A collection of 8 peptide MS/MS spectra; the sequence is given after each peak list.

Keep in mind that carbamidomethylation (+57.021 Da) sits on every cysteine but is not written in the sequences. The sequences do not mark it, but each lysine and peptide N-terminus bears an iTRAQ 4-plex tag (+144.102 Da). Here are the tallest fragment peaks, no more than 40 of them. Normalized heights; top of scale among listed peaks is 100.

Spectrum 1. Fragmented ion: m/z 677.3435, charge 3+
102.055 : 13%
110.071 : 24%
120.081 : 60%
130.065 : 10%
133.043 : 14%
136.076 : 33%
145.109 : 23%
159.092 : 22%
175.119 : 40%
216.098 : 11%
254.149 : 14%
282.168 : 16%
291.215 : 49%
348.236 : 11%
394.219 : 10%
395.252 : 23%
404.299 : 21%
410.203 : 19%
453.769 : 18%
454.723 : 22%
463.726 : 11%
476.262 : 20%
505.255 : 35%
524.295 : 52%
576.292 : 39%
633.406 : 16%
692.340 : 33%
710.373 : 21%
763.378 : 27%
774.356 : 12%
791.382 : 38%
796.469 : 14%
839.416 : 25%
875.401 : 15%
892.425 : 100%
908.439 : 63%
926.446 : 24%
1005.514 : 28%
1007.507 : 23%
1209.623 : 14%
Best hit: HIEWESVLTNTAGCLR
Assignment confidence: confident, 99%
Cleavages seen: 12 of 15
Precursor neutral mass: 2029.009 Da
What each peak is:
102.055 : 13% (Imm-E)
110.071 : 24% (Imm-H)
120.081 : 60% (?)
130.065 : 10% (?)
133.043 : 14% (Imm-C(cam))
136.076 : 33% (?)
145.109 : 23% (cleaved tag)
159.092 : 22% (Imm-W)
175.119 : 40% (y1)
216.098 : 11% (internal TN)
254.149 : 14% (?)
282.168 : 16% (b1)
291.215 : 49% (?)
348.236 : 11% (?)
394.219 : 10% (?)
395.252 : 23% (b2)
404.299 : 21% (?)
410.203 : 19% (?)
453.769 : 18% (?)
454.723 : 22% (b6-H2O++)
463.726 : 11% (b6++)
476.262 : 20% (?)
505.255 : 35% (y4)
524.295 : 52% (b3)
576.292 : 39% (y5)
633.406 : 16% (?)
692.340 : 33% (?)
710.373 : 21% (b4)
763.378 : 27% (?)
774.356 : 12% (y7-NH3)
791.382 : 38% (y7)
796.469 : 14% (?)
839.416 : 25% (b5)
875.401 : 15% (y8-NH3)
892.425 : 100% (y8)
908.439 : 63% (b6-H2O)
926.446 : 24% (b6)
1005.514 : 28% (y9)
1007.507 : 23% (b7-H2O)
1209.623 : 14% (?)

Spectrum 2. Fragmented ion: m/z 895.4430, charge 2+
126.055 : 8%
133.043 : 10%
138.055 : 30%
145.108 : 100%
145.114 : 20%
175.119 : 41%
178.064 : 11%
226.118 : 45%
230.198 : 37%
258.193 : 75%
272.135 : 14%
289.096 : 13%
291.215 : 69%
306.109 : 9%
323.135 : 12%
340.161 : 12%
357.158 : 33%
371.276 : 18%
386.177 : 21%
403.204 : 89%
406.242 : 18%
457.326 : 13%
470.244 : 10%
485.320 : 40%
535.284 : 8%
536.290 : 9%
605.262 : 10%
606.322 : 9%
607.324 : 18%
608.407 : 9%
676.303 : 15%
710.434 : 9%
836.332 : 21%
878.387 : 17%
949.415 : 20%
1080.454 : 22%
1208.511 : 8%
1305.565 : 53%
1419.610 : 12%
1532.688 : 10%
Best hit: IINPQMICASDNNR
Assignment confidence: confident, 99%
Cleavages seen: 11 of 13
From protein: Probable threonine protease PRSS50 (Prss50, Q8BLH5)
Precursor neutral mass: 1788.871 Da
What each peak is:
126.055 : 8% (?)
133.043 : 10% (Imm-C(cam))
138.055 : 30% (?)
145.108 : 100% (cleaved tag)
145.114 : 20% (?)
175.119 : 41% (y1)
178.064 : 11% (?)
226.118 : 45% (internal PQ)
230.198 : 37% (a1)
258.193 : 75% (b1)
272.135 : 14% (y2-NH3)
289.096 : 13% (?)
291.215 : 69% (?)
306.109 : 9% (?)
323.135 : 12% (?)
340.161 : 12% (internal NPQ)
357.158 : 33% (internal PQM)
371.276 : 18% (b2)
386.177 : 21% (y3-NH3)
403.204 : 89% (y3)
406.242 : 18% (?)
457.326 : 13% (a3)
470.244 : 10% (internal PQMI)
485.320 : 40% (b3)
535.284 : 8% (?)
536.290 : 9% (?)
605.262 : 10% (y5)
606.322 : 9% (?)
607.324 : 18% (?)
608.407 : 9% (?)
676.303 : 15% (y6)
710.434 : 9% (b5)
836.332 : 21% (y7)
878.387 : 17% (?)
949.415 : 20% (y8)
1080.454 : 22% (y9)
1208.511 : 8% (y10)
1305.565 : 53% (y11)
1419.610 : 12% (y12)
1532.688 : 10% (y13)

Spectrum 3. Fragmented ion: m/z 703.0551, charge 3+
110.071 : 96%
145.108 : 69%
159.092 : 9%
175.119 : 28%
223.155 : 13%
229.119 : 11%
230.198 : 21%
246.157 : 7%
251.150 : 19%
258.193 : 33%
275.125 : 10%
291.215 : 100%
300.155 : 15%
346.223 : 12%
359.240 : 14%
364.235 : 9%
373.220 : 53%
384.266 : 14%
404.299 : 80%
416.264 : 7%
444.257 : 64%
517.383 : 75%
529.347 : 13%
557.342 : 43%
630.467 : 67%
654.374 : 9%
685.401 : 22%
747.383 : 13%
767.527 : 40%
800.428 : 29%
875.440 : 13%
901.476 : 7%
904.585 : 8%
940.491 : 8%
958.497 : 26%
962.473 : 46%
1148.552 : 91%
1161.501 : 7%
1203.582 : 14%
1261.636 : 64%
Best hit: LDALQDTGMNHHLLLK
Assignment confidence: confident, 99%
Cleavages seen: 14 of 15
From protein: Nucleobindin-2 (Nucb2, P81117)
Precursor neutral mass: 2106.143 Da
What each peak is:
110.071 : 96% (Imm-H)
145.108 : 69% (cleaved tag)
159.092 : 9% (?)
175.119 : 28% (?)
223.155 : 13% (internal HL-CO)
229.119 : 11% (?)
230.198 : 21% (a1)
246.157 : 7% (?)
251.150 : 19% (internal HL)
258.193 : 33% (b1)
275.125 : 10% (internal HH)
291.215 : 100% (y1)
300.155 : 15% (internal DAL)
346.223 : 12% (?)
359.240 : 14% (?)
364.235 : 9% (internal HLL)
373.220 : 53% (b2)
384.266 : 14% (y5++)
404.299 : 80% (y2)
416.264 : 7% (a3)
444.257 : 64% (b3)
517.383 : 75% (y3)
529.347 : 13% (a4)
557.342 : 43% (b4)
630.467 : 67% (y4)
654.374 : 9% (y10++)
685.401 : 22% (b5)
747.383 : 13% (?)
767.527 : 40% (y5)
800.428 : 29% (b6)
875.440 : 13% (?)
901.476 : 7% (b7)
904.585 : 8% (y6)
940.491 : 8% (b8-H2O)
958.497 : 26% (b8)
962.473 : 46% (?)
1148.552 : 91% (?)
1161.501 : 7% (?)
1203.582 : 14% (b10)
1261.636 : 64% (?)

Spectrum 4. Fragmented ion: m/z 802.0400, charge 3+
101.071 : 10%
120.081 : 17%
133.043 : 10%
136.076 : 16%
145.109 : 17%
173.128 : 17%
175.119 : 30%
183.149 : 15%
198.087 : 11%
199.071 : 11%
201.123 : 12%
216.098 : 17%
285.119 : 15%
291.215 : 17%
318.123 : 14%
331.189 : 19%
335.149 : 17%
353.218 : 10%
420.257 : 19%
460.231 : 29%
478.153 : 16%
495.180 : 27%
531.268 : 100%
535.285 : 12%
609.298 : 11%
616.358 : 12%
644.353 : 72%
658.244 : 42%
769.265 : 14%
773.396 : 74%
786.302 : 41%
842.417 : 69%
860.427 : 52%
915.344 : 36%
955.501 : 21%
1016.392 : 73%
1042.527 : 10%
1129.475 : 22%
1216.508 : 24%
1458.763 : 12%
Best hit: WEALESLSQSLTEQYCCR
Assignment confidence: confident, 99%
Cleavages seen: 15 of 17
From protein: Family with sequence similarity 98, member C (Fam98c, E9PYD1)
Precursor neutral mass: 2403.098 Da
What each peak is:
101.071 : 10% (Imm-Q)
120.081 : 17% (?)
133.043 : 10% (Imm-C(cam))
136.076 : 16% (Imm-Y)
145.109 : 17% (cleaved tag)
173.128 : 17% (internal SL-CO)
175.119 : 30% (y1)
183.149 : 15% (?)
198.087 : 11% (internal SQ-H2O)
199.071 : 11% (?)
201.123 : 12% (internal SL)
216.098 : 17% (internal SQ)
285.119 : 15% (?)
291.215 : 17% (?)
318.123 : 14% (y2-NH3)
331.189 : 19% (b1)
335.149 : 17% (y2)
353.218 : 10% (?)
420.257 : 19% (?)
460.231 : 29% (b2)
478.153 : 16% (y3-NH3)
495.180 : 27% (y3)
531.268 : 100% (b3)
535.285 : 12% (?)
609.298 : 11% (?)
616.358 : 12% (a4)
644.353 : 72% (b4)
658.244 : 42% (y4)
769.265 : 14% (?)
773.396 : 74% (b5)
786.302 : 41% (y5)
842.417 : 69% (b6-H2O)
860.427 : 52% (b6)
915.344 : 36% (y6)
955.501 : 21% (b7-H2O)
1016.392 : 73% (y7)
1042.527 : 10% (b8-H2O)
1129.475 : 22% (y8)
1216.508 : 24% (y9)
1458.763 : 12% (?)

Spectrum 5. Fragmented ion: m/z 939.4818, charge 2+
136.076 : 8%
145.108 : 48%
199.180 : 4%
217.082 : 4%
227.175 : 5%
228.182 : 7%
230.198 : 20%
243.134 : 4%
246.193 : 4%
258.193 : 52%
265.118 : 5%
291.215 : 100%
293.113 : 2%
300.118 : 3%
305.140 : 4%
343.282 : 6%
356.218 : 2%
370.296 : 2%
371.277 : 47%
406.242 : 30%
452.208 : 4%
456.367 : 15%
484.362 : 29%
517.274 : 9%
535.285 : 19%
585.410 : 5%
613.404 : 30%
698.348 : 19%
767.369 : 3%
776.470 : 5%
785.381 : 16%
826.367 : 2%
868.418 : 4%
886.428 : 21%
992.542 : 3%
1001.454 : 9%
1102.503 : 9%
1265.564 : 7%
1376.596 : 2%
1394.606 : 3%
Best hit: LLLEYTDTSYEDK
Assignment confidence: confident, 99%
Cleavages seen: 12 of 12
Precursor neutral mass: 1876.949 Da
What each peak is:
136.076 : 8% (Imm-Y)
145.108 : 48% (cleaved tag)
199.180 : 4% (internal LL-CO)
217.082 : 4% (internal TD)
227.175 : 5% (internal LL)
228.182 : 7% (?)
230.198 : 20% (a1)
243.134 : 4% (internal LE)
246.193 : 4% (?)
258.193 : 52% (b1)
265.118 : 5% (internal YT)
291.215 : 100% (y1)
293.113 : 2% (internal EY)
300.118 : 3% (?)
305.140 : 4% (?)
343.282 : 6% (a2)
356.218 : 2% (internal LLE)
370.296 : 2% (?)
371.277 : 47% (b2)
406.242 : 30% (y2)
452.208 : 4% (?)
456.367 : 15% (a3)
484.362 : 29% (b3)
517.274 : 9% (y3-H2O)
535.285 : 19% (y3)
585.410 : 5% (a4)
613.404 : 30% (b4)
698.348 : 19% (y4)
767.369 : 3% (y5-H2O)
776.470 : 5% (b5)
785.381 : 16% (y5)
826.367 : 2% (?)
868.418 : 4% (y6-H2O)
886.428 : 21% (y6)
992.542 : 3% (b7)
1001.454 : 9% (y7)
1102.503 : 9% (y8)
1265.564 : 7% (y9)
1376.596 : 2% (y10-H2O)
1394.606 : 3% (y10)

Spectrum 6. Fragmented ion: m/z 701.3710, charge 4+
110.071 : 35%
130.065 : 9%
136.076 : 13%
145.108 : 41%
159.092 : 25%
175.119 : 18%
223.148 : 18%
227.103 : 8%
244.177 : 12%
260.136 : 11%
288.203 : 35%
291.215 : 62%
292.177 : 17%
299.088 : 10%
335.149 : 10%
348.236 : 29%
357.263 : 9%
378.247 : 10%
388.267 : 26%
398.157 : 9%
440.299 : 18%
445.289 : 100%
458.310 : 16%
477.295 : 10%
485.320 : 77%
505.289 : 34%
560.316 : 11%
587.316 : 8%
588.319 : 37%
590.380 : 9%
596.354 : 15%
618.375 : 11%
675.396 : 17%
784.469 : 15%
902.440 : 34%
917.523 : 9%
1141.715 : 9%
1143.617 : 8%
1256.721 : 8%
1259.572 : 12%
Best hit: VLTPTQVM[Oxidation]NRPSSISWDGLDPGK
Assignment confidence: fairly confident, 90%
Cleavages seen: 8 of 22
From protein: Phosphatidylethanolamine-binding protein 1 (Pebp1, P70296)
Precursor neutral mass: 2801.455 Da
What each peak is:
110.071 : 35% (?)
130.065 : 9% (?)
136.076 : 13% (?)
145.108 : 41% (cleaved tag)
159.092 : 25% (Imm-W)
175.119 : 18% (?)
223.148 : 18% (y3++)
227.103 : 8% (?)
244.177 : 12% (b1)
260.136 : 11% (?)
288.203 : 35% (?)
291.215 : 62% (y1)
292.177 : 17% (?)
299.088 : 10% (?)
335.149 : 10% (?)
348.236 : 29% (y2)
357.263 : 9% (b2)
378.247 : 10% (?)
388.267 : 26% (?)
398.157 : 9% (?)
440.299 : 18% (b3-H2O)
445.289 : 100% (y3)
458.310 : 16% (b3)
477.295 : 10% (?)
485.320 : 77% (?)
505.289 : 34% (?)
560.316 : 11% (y4)
587.316 : 8% (?)
588.319 : 37% (?)
590.380 : 9% (?)
596.354 : 15% (?)
618.375 : 11% (?)
675.396 : 17% (?)
784.469 : 15% (b6)
902.440 : 34% (?)
917.523 : 9% (?)
1141.715 : 9% (?)
1143.617 : 8% (?)
1256.721 : 8% (?)
1259.572 : 12% (?)

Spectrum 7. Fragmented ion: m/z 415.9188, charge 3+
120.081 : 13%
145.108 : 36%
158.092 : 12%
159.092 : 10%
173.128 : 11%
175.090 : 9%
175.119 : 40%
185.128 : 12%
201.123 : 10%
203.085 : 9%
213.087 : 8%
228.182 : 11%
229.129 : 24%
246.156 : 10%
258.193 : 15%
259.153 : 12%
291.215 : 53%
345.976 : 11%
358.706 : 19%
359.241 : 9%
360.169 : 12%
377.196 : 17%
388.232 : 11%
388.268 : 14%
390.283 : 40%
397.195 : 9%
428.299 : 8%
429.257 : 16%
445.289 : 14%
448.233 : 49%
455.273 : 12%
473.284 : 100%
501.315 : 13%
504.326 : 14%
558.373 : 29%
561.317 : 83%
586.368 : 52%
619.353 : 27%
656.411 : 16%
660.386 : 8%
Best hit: LTNLVIAMAR
Assignment confidence: confident, 99%
Cleavages seen: 9 of 9
From protein: A-kinase anchor protein 3 (Akap3, O88987)
Precursor neutral mass: 1244.735 Da
What each peak is:
120.081 : 13% (?)
145.108 : 36% (cleaved tag)
158.092 : 12% (y1-NH3)
159.092 : 10% (?)
173.128 : 11% (?)
175.090 : 9% (internal AM-CO)
175.119 : 40% (y1)
185.128 : 12% (internal IA)
201.123 : 10% (?)
203.085 : 9% (internal AM)
213.087 : 8% (?)
228.182 : 11% (?)
229.129 : 24% (y2-NH3)
246.156 : 10% (y2)
258.193 : 15% (b1)
259.153 : 12% (?)
291.215 : 53% (?)
345.976 : 11% (?)
358.706 : 19% (?)
359.241 : 9% (b2)
360.169 : 12% (y3-NH3)
377.196 : 17% (y3)
388.232 : 11% (?)
388.268 : 14% (?)
390.283 : 40% (?)
397.195 : 9% (?)
428.299 : 8% (?)
429.257 : 16% (?)
445.289 : 14% (a3)
448.233 : 49% (y4)
455.273 : 12% (b3-H2O)
473.284 : 100% (b3)
501.315 : 13% (?)
504.326 : 14% (?)
558.373 : 29% (a4)
561.317 : 83% (y5)
586.368 : 52% (b4)
619.353 : 27% (?)
656.411 : 16% (?)
660.386 : 8% (y6)

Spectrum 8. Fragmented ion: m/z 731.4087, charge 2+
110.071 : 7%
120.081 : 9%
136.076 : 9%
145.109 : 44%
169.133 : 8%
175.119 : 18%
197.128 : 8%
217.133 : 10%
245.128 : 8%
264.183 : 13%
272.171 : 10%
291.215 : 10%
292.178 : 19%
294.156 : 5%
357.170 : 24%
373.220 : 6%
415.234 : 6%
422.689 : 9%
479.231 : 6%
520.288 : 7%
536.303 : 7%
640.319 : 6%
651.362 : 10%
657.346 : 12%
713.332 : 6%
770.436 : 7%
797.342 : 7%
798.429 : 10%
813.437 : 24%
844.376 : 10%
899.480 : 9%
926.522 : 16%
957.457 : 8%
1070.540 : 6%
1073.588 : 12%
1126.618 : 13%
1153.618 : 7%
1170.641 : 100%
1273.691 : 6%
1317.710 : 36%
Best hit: FPFLGVHFTPR
Assignment confidence: confident, 99%
Cleavages seen: 9 of 10
From protein: L-2-hydroxyglutarate dehydrogenase, mitochondrial (L2hgdh, Q91YP0)
Precursor neutral mass: 1460.803 Da
What each peak is:
110.071 : 7% (Imm-H)
120.081 : 9% (Imm-F)
136.076 : 9% (?)
145.109 : 44% (cleaved tag)
169.133 : 8% (?)
175.119 : 18% (y1)
197.128 : 8% (?)
217.133 : 10% (internal PF-CO)
245.128 : 8% (internal PF)
264.183 : 13% (a1)
272.171 : 10% (y2)
291.215 : 10% (?)
292.178 : 19% (b1)
294.156 : 5% (internal GVH)
357.170 : 24% (?)
373.220 : 6% (y3)
415.234 : 6% (internal PFLG)
422.689 : 9% (?)
479.231 : 6% (?)
520.288 : 7% (y4)
536.303 : 7% (b3)
640.319 : 6% (y5-NH3)
651.362 : 10% (internal PFLGVH)
657.346 : 12% (y5)
713.332 : 6% (?)
770.436 : 7% (?)
797.342 : 7% (?)
798.429 : 10% (?)
813.437 : 24% (y7)
844.376 : 10% (?)
899.480 : 9% (?)
926.522 : 16% (y8)
957.457 : 8% (?)
1070.540 : 6% (?)
1073.588 : 12% (y9)
1126.618 : 13% (?)
1153.618 : 7% (y10-NH3)
1170.641 : 100% (y10)
1273.691 : 6% (?)
1317.710 : 36% (?)

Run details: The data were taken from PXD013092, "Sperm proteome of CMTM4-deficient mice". Sample species: Mus musculus. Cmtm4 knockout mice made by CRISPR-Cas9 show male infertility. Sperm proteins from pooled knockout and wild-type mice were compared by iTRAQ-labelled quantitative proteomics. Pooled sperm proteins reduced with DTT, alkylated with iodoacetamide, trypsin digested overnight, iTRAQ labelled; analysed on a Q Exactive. The protease here was trypsin. Acquisition instrument: Q Exactive.